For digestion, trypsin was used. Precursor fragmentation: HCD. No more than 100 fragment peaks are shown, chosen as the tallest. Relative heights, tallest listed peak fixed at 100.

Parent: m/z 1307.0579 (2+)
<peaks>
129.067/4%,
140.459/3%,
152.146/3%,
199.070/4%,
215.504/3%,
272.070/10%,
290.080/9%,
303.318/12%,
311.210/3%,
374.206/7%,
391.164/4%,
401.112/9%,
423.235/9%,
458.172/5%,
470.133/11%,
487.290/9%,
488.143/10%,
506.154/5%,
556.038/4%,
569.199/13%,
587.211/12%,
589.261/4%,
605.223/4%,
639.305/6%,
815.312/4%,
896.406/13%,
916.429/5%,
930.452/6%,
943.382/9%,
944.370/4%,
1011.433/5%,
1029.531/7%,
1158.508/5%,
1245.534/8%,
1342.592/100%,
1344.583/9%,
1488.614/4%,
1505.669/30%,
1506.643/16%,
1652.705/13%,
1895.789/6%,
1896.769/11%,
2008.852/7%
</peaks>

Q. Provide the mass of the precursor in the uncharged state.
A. Using (m/z − 1.00728) × 2, the mass is 2612.101 Da.

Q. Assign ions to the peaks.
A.
y3 +FTR 423.235
y5 +TD 639.305
y7 +EQ 896.406
y8 +D 1011.433
y9 +F 1158.508
y10 +S 1245.534
y11 +P 1342.592
y12 +Y 1505.669
y13 +F 1652.705
y15 +NE 1895.789
y16 +L 2008.852
b2 +EC[Carbamidomethyl] 290.080
b4 +ES 506.154
b5 +V 605.223
y12-NH3 1488.614
b2-H2O 272.070
b3-H2O 401.112
b4-H2O 488.143
b5-H2O 587.211
b7-NH3 815.312
b8-H2O 943.382
b8-NH3 944.370

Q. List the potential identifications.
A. EC[Carbamidomethyl]ESVLNEFYPSFDEQTDFTR
Confidence: almost certain

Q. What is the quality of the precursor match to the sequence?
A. Calculated m/z: 1307.0579; error: 0.0 ppm.

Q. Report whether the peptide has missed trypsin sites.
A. None present.

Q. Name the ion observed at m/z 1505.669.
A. You are looking at y12 at m/z 1505.669, which corresponds to the last 12 residues (YPSFDEQTDFTR), charge 1+.